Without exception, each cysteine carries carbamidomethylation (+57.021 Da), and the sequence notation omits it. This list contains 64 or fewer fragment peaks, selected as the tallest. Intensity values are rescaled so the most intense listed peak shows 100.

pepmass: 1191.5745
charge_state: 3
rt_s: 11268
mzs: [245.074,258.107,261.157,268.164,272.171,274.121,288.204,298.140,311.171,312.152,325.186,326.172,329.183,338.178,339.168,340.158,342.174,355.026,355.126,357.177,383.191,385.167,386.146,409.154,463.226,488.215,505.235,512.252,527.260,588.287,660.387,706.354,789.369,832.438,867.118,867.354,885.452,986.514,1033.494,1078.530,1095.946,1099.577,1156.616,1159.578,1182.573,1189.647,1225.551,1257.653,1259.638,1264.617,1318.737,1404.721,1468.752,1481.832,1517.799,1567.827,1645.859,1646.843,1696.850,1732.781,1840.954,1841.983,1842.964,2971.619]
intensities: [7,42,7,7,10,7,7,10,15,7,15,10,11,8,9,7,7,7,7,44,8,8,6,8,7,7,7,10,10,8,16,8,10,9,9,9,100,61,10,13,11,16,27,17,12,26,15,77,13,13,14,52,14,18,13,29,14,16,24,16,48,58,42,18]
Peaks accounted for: y8+ at 885.452 | y12+ at 1257.653 | y9+ at 986.514 | y17+ at 1841.983 | y13+ at 1404.721 | b4+ at 357.177 | b3+ at 258.107 | y11+ at 1156.616 | y10+ at 1099.577 | int. PVQ at 325.186 | y15+ at 1645.859 | y14+ at 1517.799 | a4+ at 329.183 | y2+ at 272.171 | int. PGCIV at 527.260 | b4-H2O+ at 339.168 | int. CTF at 409.154 | y3-NH3+ at 342.174 | int. CI at 274.121 | int. LF at 261.157
Suggested sequence: ADAVCTFAYCDSLEKPVQLFTGITPGCIVSPR, 90%
PTMs: only the fixed ones
Calculated mass: 3571.7149 Da
Precursor mass error: -3.7 ppm
Bond coverage: 12 of 31
Precursor neutral mass: 3571.702 Da

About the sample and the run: Sample origin: Schistosoma mansoni. The sample: material: male head; time: adult, 45 days after mouse infection; sex: male. Digestion protease: trypsin.